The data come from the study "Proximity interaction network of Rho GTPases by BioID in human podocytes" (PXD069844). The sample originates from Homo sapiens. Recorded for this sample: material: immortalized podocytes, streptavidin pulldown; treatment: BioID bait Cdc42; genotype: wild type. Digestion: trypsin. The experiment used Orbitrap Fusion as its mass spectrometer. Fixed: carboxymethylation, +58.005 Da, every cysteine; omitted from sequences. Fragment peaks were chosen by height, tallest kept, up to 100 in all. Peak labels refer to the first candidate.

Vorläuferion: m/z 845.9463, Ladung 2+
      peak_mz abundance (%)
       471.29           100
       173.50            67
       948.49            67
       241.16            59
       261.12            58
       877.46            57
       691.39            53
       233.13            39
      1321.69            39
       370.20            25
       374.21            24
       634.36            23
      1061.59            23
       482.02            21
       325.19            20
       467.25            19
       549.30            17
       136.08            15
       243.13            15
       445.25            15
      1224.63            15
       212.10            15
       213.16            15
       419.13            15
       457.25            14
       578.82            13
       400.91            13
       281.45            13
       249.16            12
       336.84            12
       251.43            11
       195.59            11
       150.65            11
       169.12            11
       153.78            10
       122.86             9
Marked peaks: 471.29 y4 | 634.36 y5 +Y | 691.39 y6 +G | 877.46 y7 +W | 948.49 y8 +A | 1061.59 y9 +I | 1224.63 y10 +Y | 1321.69 y11 +P | 241.16 b2 +[+27.9949]-IV | 370.20 b3 +E | 467.25 b4 +P | 213.16 a2 | 212.10 int. PN | 233.13 int. PY-CO | 261.12 int. PY | 325.19 int. PNL | 374.21 int. PYI | 445.25 int. PYIA | 136.08 imm Y
Peptide call: [+27.9949]-IVEPYIAWGYPNLK, probability 0.85 or another sequence or form, probability 0.15
Molecular formula: C83H119N17O21
Precursor error: +0.8 ppm
Matched intensity: 71%
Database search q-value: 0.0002
Protein: Large ribosomal subunit protein uL30 (RPL7, P18124)
Taxon: Homo sapiens